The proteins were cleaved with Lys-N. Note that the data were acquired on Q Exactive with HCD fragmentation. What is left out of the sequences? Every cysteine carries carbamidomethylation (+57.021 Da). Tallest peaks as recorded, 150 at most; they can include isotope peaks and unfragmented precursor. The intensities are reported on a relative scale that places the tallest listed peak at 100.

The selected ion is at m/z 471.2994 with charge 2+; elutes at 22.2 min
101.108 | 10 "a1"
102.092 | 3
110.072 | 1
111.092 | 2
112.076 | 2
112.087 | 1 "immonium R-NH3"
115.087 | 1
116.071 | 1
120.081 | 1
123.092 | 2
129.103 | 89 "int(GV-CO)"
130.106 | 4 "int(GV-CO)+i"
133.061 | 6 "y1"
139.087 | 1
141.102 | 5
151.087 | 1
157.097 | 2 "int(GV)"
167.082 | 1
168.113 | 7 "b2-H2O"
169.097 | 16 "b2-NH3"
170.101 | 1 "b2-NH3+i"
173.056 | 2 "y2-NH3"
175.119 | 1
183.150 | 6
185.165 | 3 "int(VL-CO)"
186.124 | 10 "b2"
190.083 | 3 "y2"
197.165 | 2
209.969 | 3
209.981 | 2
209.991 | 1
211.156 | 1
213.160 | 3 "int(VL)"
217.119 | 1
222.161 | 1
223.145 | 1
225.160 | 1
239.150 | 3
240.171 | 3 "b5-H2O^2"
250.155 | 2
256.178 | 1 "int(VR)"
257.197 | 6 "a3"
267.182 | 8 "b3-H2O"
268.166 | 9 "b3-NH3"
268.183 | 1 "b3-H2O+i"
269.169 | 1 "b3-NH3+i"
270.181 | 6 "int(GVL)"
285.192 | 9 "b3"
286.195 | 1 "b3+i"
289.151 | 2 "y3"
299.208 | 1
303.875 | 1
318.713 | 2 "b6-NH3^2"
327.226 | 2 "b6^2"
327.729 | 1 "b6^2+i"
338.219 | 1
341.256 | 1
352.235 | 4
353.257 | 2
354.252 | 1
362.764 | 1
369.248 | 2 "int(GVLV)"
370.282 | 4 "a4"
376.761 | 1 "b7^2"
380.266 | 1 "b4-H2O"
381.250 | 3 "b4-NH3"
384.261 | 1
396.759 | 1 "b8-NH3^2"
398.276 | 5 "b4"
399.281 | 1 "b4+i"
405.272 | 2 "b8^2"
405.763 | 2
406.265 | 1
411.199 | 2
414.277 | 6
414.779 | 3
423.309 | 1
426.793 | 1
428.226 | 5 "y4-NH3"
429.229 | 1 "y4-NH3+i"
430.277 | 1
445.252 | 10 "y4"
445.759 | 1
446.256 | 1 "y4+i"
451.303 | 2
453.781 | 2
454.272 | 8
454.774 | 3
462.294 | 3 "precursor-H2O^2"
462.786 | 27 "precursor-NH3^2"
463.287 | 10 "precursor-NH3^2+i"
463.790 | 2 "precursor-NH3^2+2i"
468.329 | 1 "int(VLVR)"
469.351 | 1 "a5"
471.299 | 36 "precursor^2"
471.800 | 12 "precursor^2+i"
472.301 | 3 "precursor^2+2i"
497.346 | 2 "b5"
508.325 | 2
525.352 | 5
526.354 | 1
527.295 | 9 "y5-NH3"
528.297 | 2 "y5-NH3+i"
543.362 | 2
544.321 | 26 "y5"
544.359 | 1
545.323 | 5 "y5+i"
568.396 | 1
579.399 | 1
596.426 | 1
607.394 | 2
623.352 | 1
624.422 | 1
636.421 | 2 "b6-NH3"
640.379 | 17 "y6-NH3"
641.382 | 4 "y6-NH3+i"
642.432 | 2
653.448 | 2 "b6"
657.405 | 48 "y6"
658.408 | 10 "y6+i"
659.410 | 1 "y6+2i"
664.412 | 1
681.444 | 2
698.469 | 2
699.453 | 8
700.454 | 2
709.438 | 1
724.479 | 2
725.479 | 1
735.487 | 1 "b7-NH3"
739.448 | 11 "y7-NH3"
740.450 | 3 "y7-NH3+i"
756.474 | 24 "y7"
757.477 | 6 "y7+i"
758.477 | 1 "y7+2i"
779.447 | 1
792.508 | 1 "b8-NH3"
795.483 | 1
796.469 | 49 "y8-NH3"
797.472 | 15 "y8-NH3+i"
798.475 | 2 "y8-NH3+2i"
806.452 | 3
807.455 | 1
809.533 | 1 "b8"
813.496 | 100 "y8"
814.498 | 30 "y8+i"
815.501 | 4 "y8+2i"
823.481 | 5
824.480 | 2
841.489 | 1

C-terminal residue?
That is asparagine (N).

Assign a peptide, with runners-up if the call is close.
{"KGVLVRVGN": "99%"}

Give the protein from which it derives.
H15 domain-containing protein (BOX15_Mlig032874g1, A0A267F8I0), residues 102 to 110; the same sequence is also encoded elsewhere (other genes: 2).